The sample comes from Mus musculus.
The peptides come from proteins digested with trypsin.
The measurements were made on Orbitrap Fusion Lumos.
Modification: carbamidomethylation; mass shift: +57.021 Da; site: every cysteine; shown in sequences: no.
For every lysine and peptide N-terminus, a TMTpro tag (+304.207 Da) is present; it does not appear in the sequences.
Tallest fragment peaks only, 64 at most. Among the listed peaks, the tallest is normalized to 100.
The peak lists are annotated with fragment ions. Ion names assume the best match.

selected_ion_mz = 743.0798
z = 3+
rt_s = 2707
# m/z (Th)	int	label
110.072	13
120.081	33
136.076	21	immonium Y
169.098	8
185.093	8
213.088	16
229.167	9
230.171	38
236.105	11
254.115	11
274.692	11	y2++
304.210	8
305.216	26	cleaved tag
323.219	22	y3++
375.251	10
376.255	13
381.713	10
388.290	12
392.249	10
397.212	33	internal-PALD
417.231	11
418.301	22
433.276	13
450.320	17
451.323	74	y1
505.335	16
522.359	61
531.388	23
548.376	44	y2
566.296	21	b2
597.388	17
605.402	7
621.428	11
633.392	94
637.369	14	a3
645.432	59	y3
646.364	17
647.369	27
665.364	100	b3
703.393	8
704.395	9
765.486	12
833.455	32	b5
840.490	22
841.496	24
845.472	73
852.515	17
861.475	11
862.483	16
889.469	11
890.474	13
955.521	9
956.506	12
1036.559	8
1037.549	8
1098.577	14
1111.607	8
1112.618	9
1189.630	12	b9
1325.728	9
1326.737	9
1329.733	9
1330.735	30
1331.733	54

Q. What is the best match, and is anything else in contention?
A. TCVPALDAGVYMPPK, very strong

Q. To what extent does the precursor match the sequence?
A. The deviation from the calculated m/z of 743.0752 is +6.2 ppm.

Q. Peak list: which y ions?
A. y1, y2 and y3.